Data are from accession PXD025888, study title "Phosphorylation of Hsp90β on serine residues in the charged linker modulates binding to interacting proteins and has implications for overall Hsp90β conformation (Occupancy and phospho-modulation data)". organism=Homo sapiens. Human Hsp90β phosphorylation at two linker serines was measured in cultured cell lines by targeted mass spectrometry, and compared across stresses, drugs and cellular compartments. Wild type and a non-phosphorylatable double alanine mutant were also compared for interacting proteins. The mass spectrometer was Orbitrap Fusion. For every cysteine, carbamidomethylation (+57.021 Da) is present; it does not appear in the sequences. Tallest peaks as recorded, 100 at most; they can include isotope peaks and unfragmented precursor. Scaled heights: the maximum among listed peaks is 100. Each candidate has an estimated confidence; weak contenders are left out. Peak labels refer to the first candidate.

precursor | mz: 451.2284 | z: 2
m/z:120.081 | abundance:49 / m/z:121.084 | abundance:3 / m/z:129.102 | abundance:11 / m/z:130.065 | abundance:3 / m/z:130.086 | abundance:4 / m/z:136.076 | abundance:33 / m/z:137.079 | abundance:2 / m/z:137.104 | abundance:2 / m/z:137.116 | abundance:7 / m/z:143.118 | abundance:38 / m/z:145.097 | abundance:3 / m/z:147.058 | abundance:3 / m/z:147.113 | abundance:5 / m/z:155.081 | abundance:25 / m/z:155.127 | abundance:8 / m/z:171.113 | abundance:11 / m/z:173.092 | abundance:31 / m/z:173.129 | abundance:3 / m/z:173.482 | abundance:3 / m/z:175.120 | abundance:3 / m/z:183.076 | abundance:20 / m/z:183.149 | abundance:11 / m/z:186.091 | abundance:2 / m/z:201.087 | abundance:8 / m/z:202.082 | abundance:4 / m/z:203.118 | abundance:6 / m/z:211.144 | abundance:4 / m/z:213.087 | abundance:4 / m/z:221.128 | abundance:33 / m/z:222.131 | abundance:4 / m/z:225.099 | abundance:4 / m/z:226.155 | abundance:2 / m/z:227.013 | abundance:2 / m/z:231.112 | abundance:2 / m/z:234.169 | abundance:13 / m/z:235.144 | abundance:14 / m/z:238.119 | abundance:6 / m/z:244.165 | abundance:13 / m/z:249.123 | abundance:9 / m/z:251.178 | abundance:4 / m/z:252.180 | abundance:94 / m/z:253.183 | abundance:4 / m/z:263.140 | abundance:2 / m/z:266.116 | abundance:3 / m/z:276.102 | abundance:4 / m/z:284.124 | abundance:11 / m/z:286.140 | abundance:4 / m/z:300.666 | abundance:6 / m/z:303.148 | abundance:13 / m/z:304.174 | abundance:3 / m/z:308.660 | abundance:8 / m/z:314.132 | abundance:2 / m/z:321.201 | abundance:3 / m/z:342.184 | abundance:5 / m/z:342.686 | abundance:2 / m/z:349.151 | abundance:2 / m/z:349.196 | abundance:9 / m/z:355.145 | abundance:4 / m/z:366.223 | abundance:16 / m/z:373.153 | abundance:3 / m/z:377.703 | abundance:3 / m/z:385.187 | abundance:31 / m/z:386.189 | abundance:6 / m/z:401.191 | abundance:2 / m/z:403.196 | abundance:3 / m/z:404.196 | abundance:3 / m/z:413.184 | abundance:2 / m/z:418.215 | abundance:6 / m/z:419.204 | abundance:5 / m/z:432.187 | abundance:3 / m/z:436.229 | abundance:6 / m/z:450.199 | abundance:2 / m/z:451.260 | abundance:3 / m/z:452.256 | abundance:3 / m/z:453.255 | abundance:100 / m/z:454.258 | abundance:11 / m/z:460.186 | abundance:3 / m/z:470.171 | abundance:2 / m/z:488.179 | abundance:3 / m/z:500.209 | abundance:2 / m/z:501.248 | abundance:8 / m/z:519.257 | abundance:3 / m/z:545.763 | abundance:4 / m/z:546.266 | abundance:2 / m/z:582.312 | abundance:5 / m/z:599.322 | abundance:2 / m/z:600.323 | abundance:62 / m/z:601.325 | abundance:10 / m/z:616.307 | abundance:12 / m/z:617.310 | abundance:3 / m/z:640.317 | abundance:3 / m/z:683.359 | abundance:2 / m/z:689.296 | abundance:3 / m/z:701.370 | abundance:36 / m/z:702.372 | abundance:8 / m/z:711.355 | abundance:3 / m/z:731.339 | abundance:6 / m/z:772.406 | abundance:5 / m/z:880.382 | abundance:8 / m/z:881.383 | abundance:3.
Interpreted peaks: {"155.127": "y1", "252.180": "y2", "366.223": "y3", "453.255": "y4", "600.323": "y5", "300.666": "y5++", "701.370": "y6", "772.406": "y7", "201.087": "b2", "137.116": "y1-H2O", "234.169": "y2-H2O", "349.196": "y3-NH3", "436.229": "y4-NH3", "582.312": "y5-H2O", "683.359": "y6-H2O", "342.184": "y6-H2O++", "377.703": "y7-H2O++", "183.076": "b2-H2O", "284.124": "b3-H2O", "173.092": "a2", "202.082": "int(SN)", "221.128": "int(TF-CO)", "231.112": "int(TF-H2O)", "249.123": "int(TF)", "349.151": "int(FSN)", "450.199": "int(TFSN)", "120.081": "imm(F)", "121.084": "imm(F) isotope", "222.131": "int(TF-CO) isotope", "253.183": "y2 isotope", "342.686": "y6-H2O++ isotope", "454.258": "y4 isotope", "601.325": "y5 isotope", "702.372": "y6 isotope"}
Match: EATFSNPK[+8.0142] (99%)
Modifications: a heavy SILAC label on K8; Elemental formula: C33[13C]6H60N8[15N]2O14; Explained intensity: 59%; Bonds covered: 7 of 7; Source protein: Cold shock domain-containing protein E1 (CSDE1, O75534); Taxon: Homo sapiens; Neutral mass: 900.442 Da